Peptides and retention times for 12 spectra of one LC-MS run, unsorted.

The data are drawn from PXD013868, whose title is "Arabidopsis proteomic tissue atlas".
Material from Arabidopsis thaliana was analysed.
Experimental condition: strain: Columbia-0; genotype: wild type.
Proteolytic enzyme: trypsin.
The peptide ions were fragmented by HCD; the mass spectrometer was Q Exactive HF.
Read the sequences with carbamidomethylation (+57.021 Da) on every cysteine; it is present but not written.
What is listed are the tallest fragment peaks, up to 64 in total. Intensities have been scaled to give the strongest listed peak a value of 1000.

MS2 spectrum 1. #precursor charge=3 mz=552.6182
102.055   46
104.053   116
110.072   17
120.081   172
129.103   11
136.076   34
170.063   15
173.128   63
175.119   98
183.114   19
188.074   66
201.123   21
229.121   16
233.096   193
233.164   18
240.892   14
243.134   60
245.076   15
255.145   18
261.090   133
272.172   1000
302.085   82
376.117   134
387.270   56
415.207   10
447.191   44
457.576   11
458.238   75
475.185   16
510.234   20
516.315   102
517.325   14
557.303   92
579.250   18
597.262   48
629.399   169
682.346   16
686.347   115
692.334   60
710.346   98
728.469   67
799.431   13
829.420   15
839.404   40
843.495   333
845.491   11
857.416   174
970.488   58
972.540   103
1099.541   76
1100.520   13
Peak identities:
ion	m/z
y2	272.172
b8	857.416
immonium F	120.081
y6	686.347
b7	710.346
y1	175.119
y5	557.303
b10	1099.541
y4	458.238
internal LS-CO	173.128
b7-H2O	692.334
internal LE	243.134
b6	597.262
immonium E	102.055
b8-H2O	839.404
internal LS	201.123
b5	510.234
internal LS-H2O	183.114
y2-NH3	255.145
b6-H2O	579.250
immonium H	110.072
internal EV	229.121
a8	829.420
y7	799.431
Plausible peptides:
1) SGDHLSLFLEVADPR - 99%
Likely co-fragmented peptide: MEDVLEVLR (2+), giving b2 261.090, b3 376.117, y3 387.270, b4 475.185, y4 516.315, y5 629.399, y6 728.469, y7 843.495, y8 972.540
Retention time: 90.6 min

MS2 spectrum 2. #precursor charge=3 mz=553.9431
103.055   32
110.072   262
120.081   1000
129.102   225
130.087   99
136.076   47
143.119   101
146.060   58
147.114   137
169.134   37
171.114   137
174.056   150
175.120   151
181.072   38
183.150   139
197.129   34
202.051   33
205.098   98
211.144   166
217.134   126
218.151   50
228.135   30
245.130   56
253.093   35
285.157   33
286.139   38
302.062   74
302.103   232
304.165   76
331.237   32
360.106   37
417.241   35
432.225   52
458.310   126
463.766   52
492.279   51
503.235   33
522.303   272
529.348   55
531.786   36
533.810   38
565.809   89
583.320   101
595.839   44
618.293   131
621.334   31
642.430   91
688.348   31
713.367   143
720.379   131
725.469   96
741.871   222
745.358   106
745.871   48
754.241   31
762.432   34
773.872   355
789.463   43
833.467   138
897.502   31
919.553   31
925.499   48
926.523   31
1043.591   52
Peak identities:
ion	m/z
immonium F	120.081
y14++	773.872
immonium H	110.072
y14-CH4SO++	741.871
y1	175.120
b2	171.114
y4	458.310
y13++	745.358
a2	143.119
internal FG	205.098
y7-CH4SO	725.469
y6	642.430
y10++	565.809
y5	529.348
y8++	463.766
y9++	492.279
y7	789.463
y10-CH4SO++	533.810
b3	286.139
internal DDE	360.106
y8	926.523
y11-H2O++	621.334
y9-CH4SO	919.553
Plausible peptides:
1) LGDDEFGHM[+15.9949]LAGILR - 99%
Retention time: 97.4 min

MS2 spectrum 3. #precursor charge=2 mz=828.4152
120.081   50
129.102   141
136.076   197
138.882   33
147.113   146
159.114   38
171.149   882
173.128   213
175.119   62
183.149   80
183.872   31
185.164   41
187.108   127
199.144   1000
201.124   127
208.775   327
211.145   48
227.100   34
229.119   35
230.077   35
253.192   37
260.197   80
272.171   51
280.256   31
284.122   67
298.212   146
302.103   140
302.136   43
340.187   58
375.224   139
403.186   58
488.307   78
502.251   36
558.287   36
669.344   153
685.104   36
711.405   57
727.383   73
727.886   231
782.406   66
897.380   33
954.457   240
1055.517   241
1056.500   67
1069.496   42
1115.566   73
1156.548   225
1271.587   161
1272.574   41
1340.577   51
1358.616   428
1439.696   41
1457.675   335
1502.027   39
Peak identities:
ion	m/z
b2	199.144
a2	171.149
y12	1358.616
y13	1457.675
y9	1055.517
y8	954.457
y10	1156.548
immonium Y	136.076
y11	1271.587
y1	147.113
b3	298.212
y1-H2O	129.102
y3	375.224
internal VS	187.108
internal LD-CO	201.124
y2	260.197
y4	488.307
internal VSD-H2O	284.122
y6	782.406
internal VSD	302.136
internal VS-CO	159.114
internal LD	229.119
Plausible peptides:
1) VVVSDTTGDMYLDLK - 99%
Retention time: 80.6 min

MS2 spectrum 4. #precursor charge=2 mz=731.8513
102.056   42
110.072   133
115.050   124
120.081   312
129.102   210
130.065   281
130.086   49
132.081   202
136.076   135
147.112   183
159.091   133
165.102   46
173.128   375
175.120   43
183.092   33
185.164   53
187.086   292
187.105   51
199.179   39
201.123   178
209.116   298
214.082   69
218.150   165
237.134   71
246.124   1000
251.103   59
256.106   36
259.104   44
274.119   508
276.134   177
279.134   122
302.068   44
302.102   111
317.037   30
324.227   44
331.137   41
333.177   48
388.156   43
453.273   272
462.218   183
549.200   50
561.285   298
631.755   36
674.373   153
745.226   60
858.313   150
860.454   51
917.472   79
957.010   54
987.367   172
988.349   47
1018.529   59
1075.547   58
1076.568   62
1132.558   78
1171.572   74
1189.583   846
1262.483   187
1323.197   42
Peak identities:
ion	m/z
a2	246.124
y12	1189.583
b2	274.119
y5	561.285
y1-H2O	129.102
y1	147.112
y4	462.218
y2-NH3	201.123
y2	218.150
y6	674.373
immonium W	159.091
internal GG	115.050
y8	917.472
y11	1132.558
y12-H2O	1171.572
y9	1018.529
y10	1075.547
y7	860.454
y1-NH3	130.086
y3	333.177
b4	388.156
immonium E	102.056
b3	331.137
b2-H2O	256.106
Plausible peptides:
1) SWGGGTGWIVEDAK - 99%
Retention time: 80.1 min

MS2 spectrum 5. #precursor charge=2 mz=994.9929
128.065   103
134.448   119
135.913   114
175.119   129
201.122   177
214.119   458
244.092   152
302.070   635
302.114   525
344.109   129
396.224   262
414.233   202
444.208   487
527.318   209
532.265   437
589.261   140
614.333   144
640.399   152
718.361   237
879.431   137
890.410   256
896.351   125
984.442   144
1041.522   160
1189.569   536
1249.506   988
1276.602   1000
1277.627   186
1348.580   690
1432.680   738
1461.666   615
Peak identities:
ion	m/z
y12	1276.602
y14	1432.680
y11	1189.569
b4	444.208
y4	532.265
y8	890.410
y6	718.361
b2	201.122
y1	175.119
Plausible peptides:
1) LSQDLGVSGEIGDSVGNWR - 90%
Retention time: 83.6 min

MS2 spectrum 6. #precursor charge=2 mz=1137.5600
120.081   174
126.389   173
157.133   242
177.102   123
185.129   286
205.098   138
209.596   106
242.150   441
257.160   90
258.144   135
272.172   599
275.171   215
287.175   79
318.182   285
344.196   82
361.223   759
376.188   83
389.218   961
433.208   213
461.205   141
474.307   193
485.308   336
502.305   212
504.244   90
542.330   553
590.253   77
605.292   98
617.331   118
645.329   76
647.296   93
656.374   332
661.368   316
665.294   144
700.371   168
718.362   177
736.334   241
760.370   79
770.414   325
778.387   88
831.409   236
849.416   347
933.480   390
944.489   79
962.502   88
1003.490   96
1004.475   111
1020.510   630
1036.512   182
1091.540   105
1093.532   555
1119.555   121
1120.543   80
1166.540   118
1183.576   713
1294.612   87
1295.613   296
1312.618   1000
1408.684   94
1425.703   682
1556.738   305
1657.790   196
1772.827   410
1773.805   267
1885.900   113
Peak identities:
ion	m/z
y11	1312.618
b4	389.218
a4	361.223
y10	1183.576
y12	1425.703
y9	1020.510
y19-NH3++	1093.532
y5	542.330
b3	242.150
y15	1772.827
y8	933.480
b8	849.416
y4	485.308
y6	656.374
y7	770.414
y13	1556.738
b2	185.129
internal IGF	318.182
a2	157.133
b8-H2O	831.409
y2	275.171
internal GFID	433.208
b5	502.305
y14	1657.790
a5	474.307
immonium F	120.081
b7-H2O	700.371
internal IDTM	461.205
internal GF	205.098
y2-NH3	258.144
internal GF-CO	177.102
y10-NH3	1166.540
b6	617.331
y16	1885.900
b10	1091.540
y9-NH3	1003.490
y12-NH3	1408.684
y2-H2O	257.160
b9	962.502
y11-H2O	1294.612
internal FID	376.188
b9-H2O	944.489
Plausible peptides:
1) AIGFIDTMIEYSYNNGPIQK - 99%
Retention time: 110.7 min

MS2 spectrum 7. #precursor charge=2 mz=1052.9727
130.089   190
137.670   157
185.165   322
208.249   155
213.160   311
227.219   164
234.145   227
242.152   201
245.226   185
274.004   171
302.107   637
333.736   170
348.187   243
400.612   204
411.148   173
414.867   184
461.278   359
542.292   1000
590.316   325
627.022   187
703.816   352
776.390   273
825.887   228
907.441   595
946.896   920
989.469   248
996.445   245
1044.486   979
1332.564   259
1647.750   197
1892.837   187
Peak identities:
ion	m/z
y8	1044.486
y16++	946.896
y7	907.441
y4	461.278
y5	590.316
a2	185.165
b2	213.160
y6	776.390
y17++	996.445
y3	348.187
y2	234.145
Plausible peptides:
1) IVSGSEDNCVHMWELNSK - 99%
Retention time: 67.0 min

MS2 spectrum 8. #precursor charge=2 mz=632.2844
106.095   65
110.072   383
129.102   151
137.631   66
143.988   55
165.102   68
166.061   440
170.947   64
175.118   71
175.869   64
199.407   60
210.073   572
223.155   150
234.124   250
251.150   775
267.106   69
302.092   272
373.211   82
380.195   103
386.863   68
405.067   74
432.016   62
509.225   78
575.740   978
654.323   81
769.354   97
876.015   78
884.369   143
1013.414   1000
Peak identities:
ion	m/z
y9	1013.414
y10++	575.740
b2	251.150
immonium H	110.072
a2	223.155
y8	884.369
b3	380.195
y7	769.354
y6	654.323
y1	175.118
internal HE	267.106
Plausible peptides:
1) IHEDDSSSAFR - 99%
Retention time: 30.1 min

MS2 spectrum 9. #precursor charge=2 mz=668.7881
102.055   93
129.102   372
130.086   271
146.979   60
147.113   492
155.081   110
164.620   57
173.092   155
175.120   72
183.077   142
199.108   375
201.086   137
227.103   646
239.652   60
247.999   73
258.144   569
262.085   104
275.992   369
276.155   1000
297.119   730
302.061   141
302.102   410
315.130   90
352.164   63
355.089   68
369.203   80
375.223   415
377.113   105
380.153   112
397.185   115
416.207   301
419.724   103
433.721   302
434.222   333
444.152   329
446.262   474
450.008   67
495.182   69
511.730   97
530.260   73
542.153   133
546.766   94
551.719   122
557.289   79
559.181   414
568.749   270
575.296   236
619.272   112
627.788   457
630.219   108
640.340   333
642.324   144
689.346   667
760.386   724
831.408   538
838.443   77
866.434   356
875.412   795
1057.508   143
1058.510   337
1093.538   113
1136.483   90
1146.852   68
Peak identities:
ion	m/z
y2	276.155
y8	875.412
b3-H2O	297.119
y7	760.386
y6	689.346
y2-H2O	258.144
y1	147.113
y4	446.262
y3	375.223
b5-H2O	559.181
y1-H2O	129.102
b4-H2O	444.152
y1-NH3	130.086
y10++	568.749
y5	575.296
a2	173.092
b2-H2O	183.077
b2	201.086
b6-H2O	630.219
internal NM[+15.9949]D	377.113
internal NM[+15.9949]	262.085
y9++	511.730
a1	102.055
y10	1136.483
b3	315.130
y5-H2O	557.289
Plausible peptides:
1) EANM[+15.9949]DANEAVEK - 99%
Retention time: 30.5 min

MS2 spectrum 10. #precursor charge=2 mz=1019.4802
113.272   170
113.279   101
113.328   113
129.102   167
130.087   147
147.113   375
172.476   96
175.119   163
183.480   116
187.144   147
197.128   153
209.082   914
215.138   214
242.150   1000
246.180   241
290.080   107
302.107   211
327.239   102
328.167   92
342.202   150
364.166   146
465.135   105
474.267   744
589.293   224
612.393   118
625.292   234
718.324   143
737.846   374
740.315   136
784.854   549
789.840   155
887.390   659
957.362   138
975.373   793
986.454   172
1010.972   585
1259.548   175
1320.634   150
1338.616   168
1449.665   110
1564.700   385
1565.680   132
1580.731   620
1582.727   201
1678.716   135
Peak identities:
ion	m/z
b3	242.150
y4	474.267
prec-NH3++	1010.972
y13++	784.854
b14	1564.700
y1	147.113
y2	246.180
y5	589.293
y11	1338.616
y1-H2O	129.102
b12	1320.634
internal LLD	342.202
y1-NH3	130.087
y6	718.324
b15	1678.716
b13	1449.665
Plausible peptides:
1) GALLDTEFAMRDEDNNVK - 99%
Retention time: 72.9 min

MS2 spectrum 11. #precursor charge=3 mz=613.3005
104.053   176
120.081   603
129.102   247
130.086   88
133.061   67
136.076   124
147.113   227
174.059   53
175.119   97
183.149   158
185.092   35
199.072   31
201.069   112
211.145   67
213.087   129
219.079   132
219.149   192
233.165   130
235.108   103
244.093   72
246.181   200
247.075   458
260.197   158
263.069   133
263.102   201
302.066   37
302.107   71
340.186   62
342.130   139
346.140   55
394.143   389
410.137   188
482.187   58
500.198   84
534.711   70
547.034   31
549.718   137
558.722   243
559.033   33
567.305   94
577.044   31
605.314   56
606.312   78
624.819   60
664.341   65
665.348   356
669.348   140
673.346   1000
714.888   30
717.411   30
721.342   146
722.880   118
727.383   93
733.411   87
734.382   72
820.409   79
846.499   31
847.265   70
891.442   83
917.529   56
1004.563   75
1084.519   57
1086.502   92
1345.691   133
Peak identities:
ion	m/z
y12++	673.346
immonium F	120.081
b2	247.075
b3	394.143
y1-H2O	129.102
y1	147.113
internal DF	263.102
immonium M	104.053
y2	260.197
internal PDE	342.130
y12	1345.691
a2	219.079
internal PD	213.087
y13++	722.880
internal DF-CO	235.108
y10++	567.305
y1-NH3	130.086
y6	733.411
internal PDESA	500.198
y9	1004.563
y12-H2O++	664.341
y11++	624.819
y5	605.314
y8	917.529
internal PD-CO	185.092
y7	846.499
Plausible peptides:
1) MDFVPDESAIKTDEIK - 99%
Retention time: 73.8 min

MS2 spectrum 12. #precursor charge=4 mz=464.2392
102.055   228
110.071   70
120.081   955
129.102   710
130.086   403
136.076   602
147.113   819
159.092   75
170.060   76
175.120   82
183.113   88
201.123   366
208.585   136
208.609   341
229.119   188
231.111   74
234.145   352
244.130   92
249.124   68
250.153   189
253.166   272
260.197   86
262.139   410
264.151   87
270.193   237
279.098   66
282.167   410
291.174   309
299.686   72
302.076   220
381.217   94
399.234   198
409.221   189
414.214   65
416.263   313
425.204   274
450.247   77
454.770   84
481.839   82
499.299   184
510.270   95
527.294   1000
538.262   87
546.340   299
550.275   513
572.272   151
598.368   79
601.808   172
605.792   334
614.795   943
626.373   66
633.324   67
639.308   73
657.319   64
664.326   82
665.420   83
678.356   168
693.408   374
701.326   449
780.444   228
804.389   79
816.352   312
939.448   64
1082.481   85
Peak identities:
ion	m/z
b4	527.294
immonium F	120.081
y9++	614.795
y1	147.113
y1-H2O	129.102
immonium Y	136.076
y8++	550.275
y2	262.139
y1-NH3	130.086
internal VE-CO	201.123
y9-H2O++	605.792
y3	425.204
b2-NH3	253.166
b2	270.193
immonium E	102.055
b3	399.234
internal VE	229.119
a4	499.299
y4	572.272
b4-NH3	510.270
y2-H2O	244.130
b4++	264.151
y10++	664.326
b10-NH3++	633.324
internal YD	279.098
Plausible peptides:
1) LREQVEERLEFYDK - 99%
Retention time: 60.0 min